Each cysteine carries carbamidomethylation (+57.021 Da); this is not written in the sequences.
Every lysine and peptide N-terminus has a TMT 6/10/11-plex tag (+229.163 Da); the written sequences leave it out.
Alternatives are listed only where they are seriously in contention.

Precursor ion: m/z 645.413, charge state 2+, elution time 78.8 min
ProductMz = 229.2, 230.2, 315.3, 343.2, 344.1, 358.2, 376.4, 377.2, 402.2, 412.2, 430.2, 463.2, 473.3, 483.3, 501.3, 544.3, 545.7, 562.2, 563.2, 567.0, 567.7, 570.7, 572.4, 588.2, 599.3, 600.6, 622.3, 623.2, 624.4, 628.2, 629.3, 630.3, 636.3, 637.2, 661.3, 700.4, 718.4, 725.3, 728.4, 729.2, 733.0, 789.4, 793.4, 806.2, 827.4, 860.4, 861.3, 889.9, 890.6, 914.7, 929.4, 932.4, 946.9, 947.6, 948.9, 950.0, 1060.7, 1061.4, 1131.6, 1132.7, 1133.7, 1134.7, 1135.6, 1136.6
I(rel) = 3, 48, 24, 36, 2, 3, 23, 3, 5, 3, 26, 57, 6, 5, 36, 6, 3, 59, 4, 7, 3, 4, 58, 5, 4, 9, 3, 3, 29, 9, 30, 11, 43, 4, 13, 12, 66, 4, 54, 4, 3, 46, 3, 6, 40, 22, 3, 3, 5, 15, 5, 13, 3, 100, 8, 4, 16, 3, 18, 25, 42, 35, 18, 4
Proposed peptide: ISAAGVVSK 99%
Mods: only the fixed ones | Formula: C52[13C]8H106N12[15N]2O16 | Matched intensity: 68% | Backbone bonds with an ion: 8 of 8 | From protein: Uncharacterized protein (PAPYR_5278, A0ABQ8UHR1) | Organism: Paratrimastix pyriformis | Neutral mass: 1288.811 Da | Order not shown by the fragments: none
Fragment ions: 315.3: a1, 343.2: b1, 358.2: y1-H2O, 376.4: y1, 377.2: y1 isotope, 402.2: a2, 412.2: b2-H2O, 430.2: b2, 463.2: y2, 473.3: a3, 483.3: b3-H2O, 501.3: b3, 562.2: y3, 563.2: y3 isotope, 572.4: b4, 629.3: b5, 630.3: b5 isotope, 636.3: p-H2O++, 661.3: y4, 700.4: y5-H2O or a6, 718.4: y5, 728.4: b6, 729.2: b6 isotope, 789.4: y6, 827.4: b7, 860.4: y7, 861.3: y7 isotope, 929.4: y8-H2O, 947.6: y8

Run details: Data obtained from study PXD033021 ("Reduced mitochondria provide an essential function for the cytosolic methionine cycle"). Source species: Paratrimastix pyriformis. Conditions of this sample: material: cells; tmt channels: differential centrifugation subcellular fractions (LOPIT). The protein sample was treated with trypsin for digestion. The instrument in this experiment was Orbitrap Fusion; ions were fragmented by CID. Fragment m/z values are accurate only to about 0.5.